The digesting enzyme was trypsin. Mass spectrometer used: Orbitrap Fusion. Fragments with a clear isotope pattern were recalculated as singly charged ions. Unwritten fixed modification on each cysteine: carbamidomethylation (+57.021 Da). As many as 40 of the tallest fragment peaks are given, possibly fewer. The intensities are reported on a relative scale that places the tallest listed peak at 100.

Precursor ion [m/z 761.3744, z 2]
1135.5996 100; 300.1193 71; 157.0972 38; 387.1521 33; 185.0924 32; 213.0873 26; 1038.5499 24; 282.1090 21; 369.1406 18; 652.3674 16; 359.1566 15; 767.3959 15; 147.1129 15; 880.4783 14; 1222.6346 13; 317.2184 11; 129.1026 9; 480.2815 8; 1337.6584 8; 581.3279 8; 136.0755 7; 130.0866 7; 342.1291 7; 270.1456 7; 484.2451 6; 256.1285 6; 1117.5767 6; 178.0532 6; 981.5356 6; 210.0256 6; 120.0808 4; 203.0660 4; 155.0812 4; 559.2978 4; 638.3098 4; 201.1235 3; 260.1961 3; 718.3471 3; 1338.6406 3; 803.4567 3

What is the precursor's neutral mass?
Neutral mass = 2 × (m/z − 1.00728) = 1520.734 Da.

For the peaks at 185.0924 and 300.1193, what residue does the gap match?
Observed difference: 115.0269. Matching residue: aspartate (D). Residue mass: 115.0269.

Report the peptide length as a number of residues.
Residue count: 15.

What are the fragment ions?
y1+ +K = 147.1129, y2+ +L = 260.1961, y3+ +G = 317.2184, y4+ +Y = 480.2815, y5+ +T = 581.3279, y6+ +A = 652.3674, y7+ +D = 767.3959, y8+ +L = 880.4783, y10+ +GT = 1038.5499, y11+ +P = 1135.5996, y12+ +S = 1222.6346, y13+ +D = 1337.6584, b2+ +SP = 185.0924, b3+ +D = 300.1193, b4+ +S = 387.1521, y1-H2O+ = 129.1026, y1-NH3+ = 130.0866, y11-H2O++ = 559.2978, b3-H2O+ = 282.1090, b4-H2O+ = 369.1406, a2+ = 157.0972, a4+ = 359.1566, int(PG) = 155.0812, int(DS) = 203.0660, int(PD) = 213.0873, int(PGT) = 256.1285, immonium Y = 136.0755

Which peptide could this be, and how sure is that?
* SPDSPGTLDATYGLK - almost certain

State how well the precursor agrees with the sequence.
Calculated m/z 761.3752 implies an error of -1.1 ppm.